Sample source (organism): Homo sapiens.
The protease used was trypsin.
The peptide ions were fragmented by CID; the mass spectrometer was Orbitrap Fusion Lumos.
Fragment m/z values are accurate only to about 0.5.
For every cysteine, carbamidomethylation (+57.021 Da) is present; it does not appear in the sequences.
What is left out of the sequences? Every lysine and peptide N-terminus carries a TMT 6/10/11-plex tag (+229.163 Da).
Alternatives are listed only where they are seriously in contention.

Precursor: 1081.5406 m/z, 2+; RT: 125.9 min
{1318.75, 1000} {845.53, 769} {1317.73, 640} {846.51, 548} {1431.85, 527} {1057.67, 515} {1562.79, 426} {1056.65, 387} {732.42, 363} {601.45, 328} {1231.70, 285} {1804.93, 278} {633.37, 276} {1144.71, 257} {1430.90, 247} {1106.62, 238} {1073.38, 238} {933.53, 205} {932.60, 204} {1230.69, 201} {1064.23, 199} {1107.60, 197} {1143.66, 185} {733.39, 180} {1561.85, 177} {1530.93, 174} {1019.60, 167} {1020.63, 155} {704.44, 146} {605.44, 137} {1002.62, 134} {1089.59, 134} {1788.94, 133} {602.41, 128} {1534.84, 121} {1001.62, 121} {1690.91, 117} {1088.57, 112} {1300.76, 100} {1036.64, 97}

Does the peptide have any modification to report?
None.

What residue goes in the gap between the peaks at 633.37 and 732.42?
Gap of 99.05 observed, consistent with residue mass 99.07 for valine (V).

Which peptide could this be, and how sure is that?
ENCVLSSSPNPFPEISR
Match confidence: 99%
Alternatives: none

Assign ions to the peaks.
{"y5": 601.45, "y5 isotope": 602.41, "a3": 605.44, "b3": 633.37, "a4": 704.44, "b4": 732.42, "b4 isotope": 733.39, "y7 or b5": 845.53, "b6": 932.60, "b7-H2O": 1001.62, "b7-NH3": 1002.62, "b7": 1019.60, "y9": 1056.65, "b8-H2O": 1088.57, "b8-NH3": 1089.59, "b8": 1106.62, "b8 isotope": 1107.60, "y10": 1143.66, "y11": 1230.69, "b10-NH3 or y12-NH3": 1300.76, "y12": 1317.73, "y13": 1430.90, "b12": 1561.85}

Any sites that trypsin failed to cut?
Count: 0.

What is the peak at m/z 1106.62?
mz=1106.62; ion=b8; description=the first 8 residues (ENCVLSSS), charge 1+

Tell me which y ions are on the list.
y5, y9, y10, y11, y12 and y13.